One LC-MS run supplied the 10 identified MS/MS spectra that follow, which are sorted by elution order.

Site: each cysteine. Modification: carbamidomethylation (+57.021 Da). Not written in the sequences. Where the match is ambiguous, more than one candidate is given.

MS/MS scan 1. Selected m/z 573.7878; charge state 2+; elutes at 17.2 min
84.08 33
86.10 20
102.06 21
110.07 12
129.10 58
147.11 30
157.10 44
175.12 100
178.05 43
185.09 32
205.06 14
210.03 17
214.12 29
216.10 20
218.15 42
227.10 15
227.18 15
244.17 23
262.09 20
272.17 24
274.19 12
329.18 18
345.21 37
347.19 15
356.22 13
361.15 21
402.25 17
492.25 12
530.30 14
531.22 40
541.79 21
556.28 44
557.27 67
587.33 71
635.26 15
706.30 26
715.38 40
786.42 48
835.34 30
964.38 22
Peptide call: VGGM(+15.99)AQGQQVR
Match confidence: very high
Molecular formula: C45H79N17O16S
Precursor error: -0.1 ppm
Source protein: Polyadenylate-binding protein (PLOB_00007626, A0ABN8QLE7)
What each peak is: [(175.12, "y1"), (274.19, "y2"), (402.25, "y3"), (530.30, "y4"), (587.33, "y5"), (715.38, "y6"), (786.42, "y7"), (157.10, "b2"), (214.12, "b3"), (361.15, "b4"), (129.10, "a2"), (541.79, "precursor-CH4SO^2+"), (262.09, "internal GGM(+15.99)")]

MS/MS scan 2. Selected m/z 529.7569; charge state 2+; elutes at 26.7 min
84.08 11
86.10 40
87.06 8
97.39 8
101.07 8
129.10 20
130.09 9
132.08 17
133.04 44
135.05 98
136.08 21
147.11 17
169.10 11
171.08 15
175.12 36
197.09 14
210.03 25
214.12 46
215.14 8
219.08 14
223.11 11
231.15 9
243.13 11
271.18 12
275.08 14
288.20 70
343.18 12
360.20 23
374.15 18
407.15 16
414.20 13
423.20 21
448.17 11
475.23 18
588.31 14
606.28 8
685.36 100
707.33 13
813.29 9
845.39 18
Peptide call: VNCPIDANR
Match confidence: very high
Molecular formula: C42H71N15O15S
Precursor error: +1.7 ppm
Source protein: Sodefrin-like factor (PLOB_00042210, A0ABN8PEW4)
What each peak is: [(175.12, "y1"), (360.20, "y3"), (475.23, "y4"), (588.31, "y5"), (685.36, "y6"), (343.18, "y6^2+"), (845.39, "y7"), (423.20, "y7^2+"), (214.12, "b2"), (374.15, "b3"), (414.20, "y7-H2O^2+"), (197.09, "b2-NH3"), (275.08, "internal NC"), (86.10, "imm(L/I)"), (87.06, "imm(N)"), (133.04, "imm(C(cam))")]

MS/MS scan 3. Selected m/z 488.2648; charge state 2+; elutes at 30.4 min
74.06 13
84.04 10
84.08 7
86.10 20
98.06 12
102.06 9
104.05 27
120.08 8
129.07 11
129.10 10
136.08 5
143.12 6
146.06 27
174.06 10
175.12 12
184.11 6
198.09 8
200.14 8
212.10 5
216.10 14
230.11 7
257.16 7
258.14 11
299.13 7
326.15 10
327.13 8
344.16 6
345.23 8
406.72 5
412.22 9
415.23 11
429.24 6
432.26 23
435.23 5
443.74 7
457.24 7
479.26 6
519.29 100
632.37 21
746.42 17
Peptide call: AGTNISSGLR
Match confidence: very high
Molecular formula: C39H70N14O15
Precursor error: +0.6 ppm
Source protein: Adenylyl cyclase-associated protein (PLOB_00029836, A0ABN8NUV2)
What each peak is: [(175.12, "y1"), (345.23, "y3"), (432.26, "y4"), (519.29, "y5"), (632.37, "y6"), (746.42, "y7"), (129.07, "b2"), (230.11, "b3"), (344.16, "b4"), (457.24, "b5"), (415.23, "y4-NH3"), (443.74, "y9-H2O^2+"), (212.10, "b3-H2O"), (326.15, "b4-H2O"), (327.13, "b4-NH3"), (429.24, "a5"), (479.26, "precursor-H2O^2+"), (198.09, "internal TN-H2O"), (216.10, "internal TN"), (258.14, "internal SGL"), (74.06, "imm(T)"), (86.10, "imm(L/I)")]

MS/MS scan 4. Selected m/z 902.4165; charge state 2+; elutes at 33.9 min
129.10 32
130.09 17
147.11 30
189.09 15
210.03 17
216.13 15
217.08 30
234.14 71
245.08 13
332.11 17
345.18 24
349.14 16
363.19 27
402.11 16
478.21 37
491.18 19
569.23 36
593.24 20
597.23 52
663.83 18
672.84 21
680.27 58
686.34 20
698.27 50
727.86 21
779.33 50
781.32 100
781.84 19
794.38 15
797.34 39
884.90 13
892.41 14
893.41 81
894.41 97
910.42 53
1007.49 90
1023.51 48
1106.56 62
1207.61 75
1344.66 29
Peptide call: SEDQHTVLITSDDESK
Match confidence: very high
Molecular formula: C73H118N20O33
Precursor error: +0.8 ppm
Source protein: Protein disulfide-isomerase (PLOB_00018854, A0ABN8NJQ1)
What each peak is: [(147.11, "y1"), (234.14, "y2"), (363.19, "y3"), (478.21, "y4"), (593.24, "y5"), (680.27, "y6"), (781.32, "y7"), (894.41, "y8"), (1007.49, "y9"), (1106.56, "y10"), (1207.61, "y11"), (1344.66, "y12"), (672.84, "y12^2+"), (794.38, "y14^2+"), (217.08, "b2"), (332.11, "b3"), (597.23, "b5"), (698.27, "b6"), (797.34, "b7"), (910.42, "b8"), (1023.51, "b9"), (129.10, "y1-H2O"), (130.09, "y1-NH3"), (216.13, "y2-H2O"), (345.18, "y3-H2O"), (663.83, "y12-H2O^2+"), (727.86, "y13-H2O^2+"), (779.33, "b7-H2O"), (892.41, "b8-H2O"), (189.09, "a2"), (569.23, "a5"), (893.41, "precursor-H2O^2+"), (245.08, "internal ED")]

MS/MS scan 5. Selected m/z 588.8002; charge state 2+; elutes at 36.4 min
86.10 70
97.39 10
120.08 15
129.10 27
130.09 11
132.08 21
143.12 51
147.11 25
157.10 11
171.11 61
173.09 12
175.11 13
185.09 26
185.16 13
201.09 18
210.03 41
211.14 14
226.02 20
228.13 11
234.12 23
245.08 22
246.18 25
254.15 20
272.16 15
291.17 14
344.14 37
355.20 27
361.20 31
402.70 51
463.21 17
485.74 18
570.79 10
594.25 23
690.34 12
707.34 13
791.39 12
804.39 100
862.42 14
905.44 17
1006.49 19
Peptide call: VATTPLMGDGSK
Match confidence: very high
Molecular formula: C49H85N13O18S
Precursor error: +0.2 ppm
Source protein: Na(+)/K(+)-exchanging ATPase (PLOB_00019890, A0ABN8RF38)
What each peak is: [(147.11, "y1"), (291.17, "y3"), (463.21, "y5"), (594.25, "y6"), (707.34, "y7"), (804.39, "y8"), (402.70, "y8^2+"), (905.44, "y9"), (1006.49, "y10"), (171.11, "b2"), (272.16, "b3"), (129.10, "y1-H2O"), (130.09, "y1-NH3"), (254.15, "b3-H2O"), (355.20, "b4-H2O"), (143.12, "a2"), (173.09, "internal AT"), (211.14, "internal PL"), (86.10, "imm(L/I)")]

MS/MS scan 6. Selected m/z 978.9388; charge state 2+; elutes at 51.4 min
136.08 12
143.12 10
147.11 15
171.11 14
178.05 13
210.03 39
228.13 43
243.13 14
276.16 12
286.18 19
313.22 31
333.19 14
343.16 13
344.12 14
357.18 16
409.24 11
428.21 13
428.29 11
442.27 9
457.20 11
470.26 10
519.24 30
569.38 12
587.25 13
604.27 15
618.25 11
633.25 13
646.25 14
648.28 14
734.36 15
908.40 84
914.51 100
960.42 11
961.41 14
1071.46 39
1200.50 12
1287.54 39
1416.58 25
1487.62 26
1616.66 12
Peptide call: LGGLEAESEYPYEGADEK
Match confidence: very high
Molecular formula: C85H125N19O34
Precursor error: -0.3 ppm
Source protein: Uncharacterized protein (PLOB_00031855, A0ABN8NWY7)
What each peak is: [(147.11, "y1"), (276.16, "y2"), (519.24, "y5"), (648.28, "y6"), (908.40, "y8"), (1071.46, "y9"), (1200.50, "y10"), (1287.54, "y11"), (1416.58, "y12"), (1487.62, "y13"), (1616.66, "y14"), (171.11, "b2"), (228.13, "b3"), (470.26, "b5"), (143.12, "a2"), (442.27, "a5"), (243.13, "internal LE"), (357.18, "internal GGLE"), (633.25, "internal PYEGAD"), (136.08, "imm(Y)")]

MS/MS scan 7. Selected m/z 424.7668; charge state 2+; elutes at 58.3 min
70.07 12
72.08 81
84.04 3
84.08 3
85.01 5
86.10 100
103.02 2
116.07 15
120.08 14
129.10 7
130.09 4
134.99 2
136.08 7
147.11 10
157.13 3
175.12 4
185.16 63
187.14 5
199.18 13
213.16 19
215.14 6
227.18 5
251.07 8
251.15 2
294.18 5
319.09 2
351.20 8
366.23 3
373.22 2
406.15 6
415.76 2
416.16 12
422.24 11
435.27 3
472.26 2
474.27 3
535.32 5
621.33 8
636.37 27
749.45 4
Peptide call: VLTLAGFK
Match confidence: very high
Molecular formula: C41H69N9O10
Precursor error: +2.7 ppm
Source protein: Aspartyl aminopeptidase (PLOB_00041090, A0ABN8PBB5)
What each peak is: [(147.11, "y1"), (294.18, "y2"), (351.20, "y3"), (422.24, "y4"), (535.32, "y5"), (636.37, "y6"), (749.45, "y7"), (213.16, "b2"), (129.10, "y1-H2O"), (130.09, "y1-NH3"), (366.23, "y7-H2O^2+"), (185.16, "a2"), (415.76, "precursor-H2O^2+"), (187.14, "internal LT-CO"), (215.14, "internal LT"), (72.08, "imm(V)"), (84.08, "imm(K-NH3)"), (86.10, "imm(L/I)"), (120.08, "imm(F)")]

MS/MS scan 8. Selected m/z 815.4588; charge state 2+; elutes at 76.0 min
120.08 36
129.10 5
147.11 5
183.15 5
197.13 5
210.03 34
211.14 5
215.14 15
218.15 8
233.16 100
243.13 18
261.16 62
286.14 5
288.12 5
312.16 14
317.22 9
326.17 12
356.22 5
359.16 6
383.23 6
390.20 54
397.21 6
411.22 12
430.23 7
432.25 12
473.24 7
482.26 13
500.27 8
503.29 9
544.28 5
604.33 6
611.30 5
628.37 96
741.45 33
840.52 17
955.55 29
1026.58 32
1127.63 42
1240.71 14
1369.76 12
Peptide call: FIELTADVIPVDVAK
Match confidence: very high
Molecular formula: C76H124N16O23
Precursor error: +0.3 ppm
Source protein: acid phosphatase (PLOB_00014427, A0ABN8R7T8)
What each peak is: [(147.11, "y1"), (218.15, "y2"), (317.22, "y3"), (432.25, "y4"), (628.37, "y6"), (741.45, "y7"), (840.52, "y8"), (955.55, "y9"), (1026.58, "y10"), (1127.63, "y11"), (1240.71, "y12"), (1369.76, "y13"), (261.16, "b2"), (390.20, "b3"), (503.29, "b4"), (604.33, "b5"), (129.10, "y1-H2O"), (233.16, "a2"), (183.15, "internal IP-CO"), (197.13, "internal PV"), (211.14, "internal IP"), (215.14, "internal LT"), (243.13, "internal IE"), (286.14, "internal ADV"), (288.12, "internal TAD"), (312.16, "internal PVD"), (356.22, "internal IEL"), (411.22, "internal PVDV"), (482.26, "internal PVDVA"), (120.08, "imm(F)")]

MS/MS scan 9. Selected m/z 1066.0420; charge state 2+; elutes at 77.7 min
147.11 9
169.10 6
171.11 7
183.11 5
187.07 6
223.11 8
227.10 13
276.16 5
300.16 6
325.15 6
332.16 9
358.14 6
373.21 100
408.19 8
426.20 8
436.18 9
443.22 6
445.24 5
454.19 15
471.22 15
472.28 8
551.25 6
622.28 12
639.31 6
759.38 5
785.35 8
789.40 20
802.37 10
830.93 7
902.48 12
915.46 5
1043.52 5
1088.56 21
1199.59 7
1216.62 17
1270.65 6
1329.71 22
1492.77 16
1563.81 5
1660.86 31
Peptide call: LGEGNPAYLQWISETVPEK
Match confidence: very high
Molecular formula: C97H147N23O31
Precursor error: +2.9 ppm
Source protein: Protein CutA homolog (PLOB_00017066, A0ABN8R8T4)
What each peak is: [(147.11, "y1"), (276.16, "y2"), (373.21, "y3"), (472.28, "y4"), (789.40, "y7"), (902.48, "y8"), (1088.56, "y9"), (1216.62, "y10"), (1329.71, "y11"), (1492.77, "y12"), (1563.81, "y13"), (1660.86, "y14"), (830.93, "y14^2+"), (171.11, "b2"), (300.16, "b3"), (471.22, "b5"), (639.31, "b7"), (802.37, "b8"), (915.46, "b9"), (1043.52, "b10"), (1199.59, "y10-NH3"), (454.19, "b5-NH3"), (551.25, "b6-NH3"), (622.28, "b7-NH3"), (785.35, "b8-NH3"), (443.22, "a5"), (169.10, "internal PA"), (187.07, "internal GE"), (227.10, "internal PE"), (332.16, "internal PAY"), (358.14, "internal GEGN"), (445.24, "internal PAYL"), (759.38, "internal PAYLQW")]

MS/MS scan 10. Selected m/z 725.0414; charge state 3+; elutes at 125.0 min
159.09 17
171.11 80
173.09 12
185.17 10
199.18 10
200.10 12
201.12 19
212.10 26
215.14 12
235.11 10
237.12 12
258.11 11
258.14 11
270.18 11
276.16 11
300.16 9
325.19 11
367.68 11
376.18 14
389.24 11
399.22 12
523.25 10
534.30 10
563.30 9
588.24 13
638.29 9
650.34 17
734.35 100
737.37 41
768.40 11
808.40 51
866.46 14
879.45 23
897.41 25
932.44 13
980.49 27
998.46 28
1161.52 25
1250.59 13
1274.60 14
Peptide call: AVVTAGTWILYTYPNFNDK
Match confidence: high
Molecular formula: C103H149N23O29
Precursor error: +6.1 ppm
What each peak is: [(376.18, "y3"), (523.25, "y4"), (734.35, "y6"), (367.68, "y6^2+"), (897.41, "y7"), (998.46, "y8"), (1161.52, "y9"), (1274.60, "y10"), (171.11, "b2"), (270.18, "b3"), (768.40, "b8-H2O"), (173.09, "internal TA"), (201.12, "internal VT"), (212.10, "internal PN"), (588.24, "internal PNFND"), (159.09, "imm(W)")]

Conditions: Sample: Porites lobata. Sample details: material: coral fragment; extract: host S9 post-mitochondrial protein fraction, tryptic digest. Proteolysis was carried out with trypsin. Mass spectrometer: Q Exactive. Fragmentation method: HCD.